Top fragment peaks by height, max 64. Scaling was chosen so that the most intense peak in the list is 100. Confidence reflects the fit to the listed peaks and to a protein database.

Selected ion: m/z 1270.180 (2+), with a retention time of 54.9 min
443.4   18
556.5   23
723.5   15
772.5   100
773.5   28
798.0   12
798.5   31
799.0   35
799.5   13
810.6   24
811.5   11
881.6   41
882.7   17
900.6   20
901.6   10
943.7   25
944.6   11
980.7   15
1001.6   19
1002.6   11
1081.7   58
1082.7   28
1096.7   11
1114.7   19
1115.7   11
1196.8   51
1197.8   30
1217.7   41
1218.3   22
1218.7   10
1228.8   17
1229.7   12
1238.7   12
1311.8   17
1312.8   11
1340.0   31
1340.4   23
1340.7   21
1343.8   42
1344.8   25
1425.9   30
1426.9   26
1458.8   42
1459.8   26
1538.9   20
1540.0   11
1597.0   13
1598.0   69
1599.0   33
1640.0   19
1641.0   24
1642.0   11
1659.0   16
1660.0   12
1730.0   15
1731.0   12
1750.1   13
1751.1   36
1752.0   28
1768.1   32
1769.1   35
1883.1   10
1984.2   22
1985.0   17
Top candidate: (tmt)-NVITN(deam)QTLNN(deam)DTVASSFLK(tmt) (fairly confident)
Modified residues: a TMT 6/10/11-plex tag on the N-terminus, deamidation on N5, deamidation on N10 and a TMT 6/10/11-plex tag on K19; Chemical formula: C105[13C]8H185N25[15N]2O38; Monoisotopic mass: 2538.3583 Da; Intensity explained: 66%; Observed mass: 2538.345 Da; Order not fixed by the main ion series: N1-V2, S16-K19
Marked peaks: 723.5 -> y4, 810.6 -> y5, 881.6 -> y6, 980.7 -> y7, 1081.7 -> y8, 1196.8 -> y9, 1311.8 -> y10, 1425.9 -> y11, 1538.9 -> y12, 1640.0 -> y13, 1768.1 -> y14, 1883.1 -> y15, 1984.2 -> y16, 443.4 -> b2, 556.5 -> b3, 772.5 -> b5, 900.6 -> b6, 1001.6 -> b7, 1114.7 -> b8, 1228.8 -> b9, 1343.8 -> b10, 1458.8 -> b11, 1659.0 -> b13, 1730.0 -> b14, 1750.1 -> y14-H2O, 1096.7 -> b8-H2O, 773.5 -> b5 M+1, 811.5 -> y5 M+1, 901.6 -> b6 M+1, 1002.6 -> b7 M+1, 1082.7 -> y8 M+1, 1115.7 -> b8 M+1, 1197.8 -> y9 M+1, 1229.7 -> b9 M+1, 1312.8 -> y10 M+1, 1344.8 -> b10 M+1, 1426.9 -> y11 M+1, 1459.8 -> b11 M+1, 1540.0 -> y12 M+1, 1660.0 -> b13 M+1, 1731.0 -> b14 M+1, 1769.1 -> y14 M+1, 1985.0 -> y16 M+1

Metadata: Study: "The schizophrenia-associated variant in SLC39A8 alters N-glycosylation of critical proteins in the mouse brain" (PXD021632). The origin of the sample is Mus musculus. Recorded for this sample: material: cerebral cortex; time: adult; extract: N-glycopeptides (HILIC and multi-lectin enrichment, PNGase F deglycosylated); fraction: 9. Protein digestion was performed with trypsin. Acquisition: CID on Orbitrap Fusion Lumos. Fragment tolerance: 0.5 m/z.